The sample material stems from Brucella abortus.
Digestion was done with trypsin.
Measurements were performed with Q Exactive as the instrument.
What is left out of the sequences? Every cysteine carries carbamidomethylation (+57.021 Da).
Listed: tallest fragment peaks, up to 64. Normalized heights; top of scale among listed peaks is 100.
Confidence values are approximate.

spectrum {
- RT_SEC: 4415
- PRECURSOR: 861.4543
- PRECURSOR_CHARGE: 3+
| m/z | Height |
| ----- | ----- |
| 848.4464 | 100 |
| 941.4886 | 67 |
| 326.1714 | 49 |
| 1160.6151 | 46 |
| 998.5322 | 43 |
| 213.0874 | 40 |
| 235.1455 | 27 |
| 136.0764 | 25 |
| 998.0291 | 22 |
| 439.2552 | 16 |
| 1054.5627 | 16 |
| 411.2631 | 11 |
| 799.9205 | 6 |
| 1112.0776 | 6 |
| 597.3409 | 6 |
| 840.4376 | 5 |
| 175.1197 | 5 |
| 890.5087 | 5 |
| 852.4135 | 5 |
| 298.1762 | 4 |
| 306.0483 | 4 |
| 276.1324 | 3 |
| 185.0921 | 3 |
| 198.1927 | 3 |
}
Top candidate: YVPDIIWPPRPGEGDAEALAFLR (0.90)
Elemental formula: C121H180N30O33; Monoisotopic mass: 2581.3329 Da; Precursor error: +3.2 ppm; Share of listed intensity explained: 92%; Backbone bonds with an ion: 9 of 22; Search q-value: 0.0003; Order taken from the database: Y1-V2, P9-D15, A16-L22
Peak identities: imm(Y) = 136.0764 | y1+ = 175.1197 | int PD-CO = 185.0921 | int PD = 213.0874 | a2+ = 235.1455 | int PDI = 326.1714 | int PDII = 439.2552 | y15++ = 799.9205 | y16++ = 848.4464 | y8+ = 890.5087 | y17++ = 941.4886 | y18++ = 998.0291 | y18++ isotope = 998.5322 | y19++ = 1054.5627 | y20++ = 1112.0776 | y21++ = 1160.6151